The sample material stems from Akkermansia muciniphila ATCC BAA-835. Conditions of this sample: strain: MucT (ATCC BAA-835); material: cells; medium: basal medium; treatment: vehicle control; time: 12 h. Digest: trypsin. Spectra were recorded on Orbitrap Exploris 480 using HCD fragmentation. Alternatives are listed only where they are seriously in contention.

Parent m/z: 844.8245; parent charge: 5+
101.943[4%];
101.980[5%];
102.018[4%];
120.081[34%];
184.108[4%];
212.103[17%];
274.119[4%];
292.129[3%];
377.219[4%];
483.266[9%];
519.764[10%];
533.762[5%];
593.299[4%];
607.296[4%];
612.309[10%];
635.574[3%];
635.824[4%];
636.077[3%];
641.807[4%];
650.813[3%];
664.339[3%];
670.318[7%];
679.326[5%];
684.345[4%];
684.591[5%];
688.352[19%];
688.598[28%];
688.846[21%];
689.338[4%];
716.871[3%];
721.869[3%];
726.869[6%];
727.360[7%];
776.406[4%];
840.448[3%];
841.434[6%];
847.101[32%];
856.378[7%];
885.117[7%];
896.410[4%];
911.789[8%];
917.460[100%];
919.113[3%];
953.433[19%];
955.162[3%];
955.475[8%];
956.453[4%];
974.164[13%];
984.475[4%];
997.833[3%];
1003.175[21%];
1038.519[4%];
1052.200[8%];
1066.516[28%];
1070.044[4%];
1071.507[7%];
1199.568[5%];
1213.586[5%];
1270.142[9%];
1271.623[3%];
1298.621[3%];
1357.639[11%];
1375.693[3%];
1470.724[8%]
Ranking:
1. SSDIIHDGAGLFSGLPNPMTVGRYHSLVVQSKEDEPNPR - probable
Molecular formula: C183H287N53O60S | Error: +2.5 ppm | Matched intensity: 68% | Bond coverage: 15 of 38 | Source protein: Anthranilate phosphoribosyltransferase (trpD, B2ULG6) | Precursor neutral mass: 4219.086 Da
Fragment assignments: 483.266 y4; 612.309 y5; 856.378 y7; 984.475 y8; 1071.507 y9; 1199.568 y10; 1270.142 y22(2+); 847.101 y22(3+); 885.117 y23(3+); 1375.693 y24(2+); 917.460 y24(3+); 955.162 y25(3+); 974.164 y26(3+); 1003.175 y27(3+); 1052.200 y28(3+); 896.410 b9; 953.433 b10; 1066.516 b11; 533.762 b11(2+); 1213.586 b12; 607.296 b12(2+); 650.813 b13(2+); 1357.639 b14; 679.326 b14(2+); 1470.724 b15; 641.807 b13-H2O(2+); 670.318 b14-H2O(2+); 1038.519 a11; 184.108 internal PN-CO; 212.103 internal PN; 274.119 internal FSG-H2O; 292.129 internal FSG; 120.081 Imm-F